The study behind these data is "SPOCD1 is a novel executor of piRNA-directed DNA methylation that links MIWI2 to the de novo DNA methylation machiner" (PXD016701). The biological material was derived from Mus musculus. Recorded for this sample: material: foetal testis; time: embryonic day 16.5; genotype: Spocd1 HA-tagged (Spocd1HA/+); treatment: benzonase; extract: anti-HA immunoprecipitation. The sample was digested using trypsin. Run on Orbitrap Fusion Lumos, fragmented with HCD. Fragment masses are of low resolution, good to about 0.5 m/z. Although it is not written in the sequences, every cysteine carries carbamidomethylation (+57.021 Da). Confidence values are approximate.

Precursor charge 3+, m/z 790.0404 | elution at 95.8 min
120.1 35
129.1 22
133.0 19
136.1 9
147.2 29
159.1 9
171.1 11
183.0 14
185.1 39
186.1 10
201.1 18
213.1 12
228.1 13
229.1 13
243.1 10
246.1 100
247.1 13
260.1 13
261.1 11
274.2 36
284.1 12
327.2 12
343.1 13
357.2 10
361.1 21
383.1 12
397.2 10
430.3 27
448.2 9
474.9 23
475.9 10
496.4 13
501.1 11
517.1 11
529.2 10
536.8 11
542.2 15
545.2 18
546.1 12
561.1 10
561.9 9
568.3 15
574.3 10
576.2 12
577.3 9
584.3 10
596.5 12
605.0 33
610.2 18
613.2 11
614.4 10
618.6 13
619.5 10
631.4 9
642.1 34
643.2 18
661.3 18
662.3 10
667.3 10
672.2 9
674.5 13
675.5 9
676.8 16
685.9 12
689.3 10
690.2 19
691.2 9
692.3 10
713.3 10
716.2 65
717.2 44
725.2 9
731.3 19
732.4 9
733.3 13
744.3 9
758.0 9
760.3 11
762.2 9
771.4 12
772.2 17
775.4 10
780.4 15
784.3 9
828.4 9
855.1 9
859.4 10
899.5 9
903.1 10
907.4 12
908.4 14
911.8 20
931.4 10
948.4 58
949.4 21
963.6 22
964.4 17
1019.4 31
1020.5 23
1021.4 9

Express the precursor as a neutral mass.
It is 2367.099 Da, since (m/z − 1.00728) × 3 gives that value.

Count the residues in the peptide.
Residues: 21.

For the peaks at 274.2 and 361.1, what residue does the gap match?
Gap: 86.9 | Match: serine (S) | Residue mass: 87.0

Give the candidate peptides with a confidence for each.
1. CISWNKDQGFIACGGEDGLLK | 0.99

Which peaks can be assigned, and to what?
246.1 a2, 948.4 y9, 274.2 b2, 120.1 imm. F, 1019.4 y10, 147.2 y1, 430.3 y4, 1020.5 y10+i, 949.4 y9+i, 361.1 b3, 133.0 a1, 731.3 y7, 545.2 y5 or b9^2, 661.3 b5, 260.1 y2, 674.5 y6, 343.1 b3-H2O, 771.4 y8-NH3 or b6-H2O, 529.2 b4-H2O, 662.3 b5+i, 732.4 y7+i, 159.1 imm. W